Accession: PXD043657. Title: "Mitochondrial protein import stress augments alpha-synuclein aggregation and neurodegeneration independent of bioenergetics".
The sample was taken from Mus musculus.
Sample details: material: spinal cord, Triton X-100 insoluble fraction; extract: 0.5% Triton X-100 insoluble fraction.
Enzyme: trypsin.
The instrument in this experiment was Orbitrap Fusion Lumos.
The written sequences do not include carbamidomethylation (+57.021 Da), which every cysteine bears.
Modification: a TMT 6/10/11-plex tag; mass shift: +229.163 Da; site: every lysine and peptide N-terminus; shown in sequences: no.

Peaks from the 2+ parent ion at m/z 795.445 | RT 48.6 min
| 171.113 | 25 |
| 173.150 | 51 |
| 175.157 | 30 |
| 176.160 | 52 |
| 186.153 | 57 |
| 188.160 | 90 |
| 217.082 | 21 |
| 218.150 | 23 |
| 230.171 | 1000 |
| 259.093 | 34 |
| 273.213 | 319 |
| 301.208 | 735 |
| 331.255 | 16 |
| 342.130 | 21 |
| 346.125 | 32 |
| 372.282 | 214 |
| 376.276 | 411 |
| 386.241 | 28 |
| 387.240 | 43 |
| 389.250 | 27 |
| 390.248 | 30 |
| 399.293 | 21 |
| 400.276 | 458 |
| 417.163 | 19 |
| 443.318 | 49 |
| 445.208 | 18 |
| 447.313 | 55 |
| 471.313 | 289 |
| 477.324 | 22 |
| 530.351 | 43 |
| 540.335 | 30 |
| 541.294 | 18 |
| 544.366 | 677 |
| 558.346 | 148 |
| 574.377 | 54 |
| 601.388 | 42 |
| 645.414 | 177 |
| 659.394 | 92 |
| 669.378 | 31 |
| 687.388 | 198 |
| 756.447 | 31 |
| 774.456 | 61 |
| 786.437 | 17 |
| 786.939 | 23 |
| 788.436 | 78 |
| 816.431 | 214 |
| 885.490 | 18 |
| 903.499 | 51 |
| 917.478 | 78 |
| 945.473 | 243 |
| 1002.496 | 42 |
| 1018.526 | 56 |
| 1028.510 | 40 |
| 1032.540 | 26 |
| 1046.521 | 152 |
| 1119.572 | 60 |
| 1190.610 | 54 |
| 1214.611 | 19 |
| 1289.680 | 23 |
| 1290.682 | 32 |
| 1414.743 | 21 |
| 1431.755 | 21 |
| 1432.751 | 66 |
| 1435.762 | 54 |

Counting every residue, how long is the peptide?
11 residues.

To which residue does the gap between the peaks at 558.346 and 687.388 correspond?
The gap amounts to 129.042; the matching residue is glutamate (E) at residue mass 129.043.

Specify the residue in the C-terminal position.
K = lysine.

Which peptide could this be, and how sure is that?
AVASEEETPAK, probability 99%

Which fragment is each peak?
171.113 (int. VA), 217.082 (int. SE), 230.171 (whole tag), 259.093 (int. EE), 273.213 (a1), 301.208 (b1), 346.125 (int. SEE), 372.282 (a2), 376.276 (y1), 400.276 (b2), 417.163 (int. ASEE), 443.318 (a3), 447.313 (y2), 471.313 (b3), 530.351 (a4), 540.335 (b4-H2O), 544.366 (y3), 558.346 (b4), 645.414 (y4), 659.394 (a5), 669.378 (b5-H2O), 687.388 (b5), 756.447 (y5-H2O), 774.456 (y5), 786.437 (p-H2O^2), 786.939 (p-H2O^2 iso1), 788.436 (a6), 816.431 (b6), 885.490 (y6-H2O), 903.499 (y6), 917.478 (a7), 945.473 (b7), 1018.526 (a8), 1028.510 (b8-H2O), 1032.540 (y7), 1046.521 (b8), 1119.572 (y8), 1190.610 (y9), 1214.611 (b10), 1289.680 (y10), 1290.682 (y10 iso1)

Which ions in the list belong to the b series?
b1, b2, b3, b4, b5, b6, b7, b8 and b10.

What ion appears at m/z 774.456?
That peak, m/z 774.456, is y5: the last 5 residues (ETPAK), charge 1+.

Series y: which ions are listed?
y1, y2, y3, y4, y5, y6, y7, y8, y9 and y10.